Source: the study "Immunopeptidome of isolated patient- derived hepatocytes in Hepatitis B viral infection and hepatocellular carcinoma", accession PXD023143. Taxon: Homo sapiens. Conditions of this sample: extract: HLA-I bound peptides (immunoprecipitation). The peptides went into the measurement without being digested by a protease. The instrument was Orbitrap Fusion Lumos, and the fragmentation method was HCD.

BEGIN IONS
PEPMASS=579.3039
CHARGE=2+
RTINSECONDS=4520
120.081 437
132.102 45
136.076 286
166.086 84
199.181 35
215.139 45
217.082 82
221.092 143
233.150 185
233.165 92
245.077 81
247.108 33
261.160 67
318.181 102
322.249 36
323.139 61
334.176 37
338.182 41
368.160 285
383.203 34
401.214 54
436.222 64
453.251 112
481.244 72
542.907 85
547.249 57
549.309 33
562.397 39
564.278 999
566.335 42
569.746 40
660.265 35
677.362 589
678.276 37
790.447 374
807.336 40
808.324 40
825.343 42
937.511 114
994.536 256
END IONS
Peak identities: 338.182 (y2); 564.278 (y4); 677.362 (y5); 790.447 (y6); 937.511 (y7); 994.536 (y8); 221.092 (b2); 368.160 (b3); 481.244 (b4); 547.249 (y4-NH3); 453.251 (a4); 233.165 (int FL-CO); 261.160 (int FL); 318.181 (int GFL); 383.203 (int PER); 120.081 (imm. F); 136.076 (imm. Y)
Best hit: YGFLLPERY
Confidence: 99%
Mods: none | Calculated monoisotopic mass: 1156.5917 Da | Mass error: +1.3 ppm | Bonds covered: 6 of 8 | Protein match: Carboxypeptidase B2 (CPB2, Q96IY4) | Taxon: Homo sapiens | Stretches of unproven order: P6-E7, R8-Y9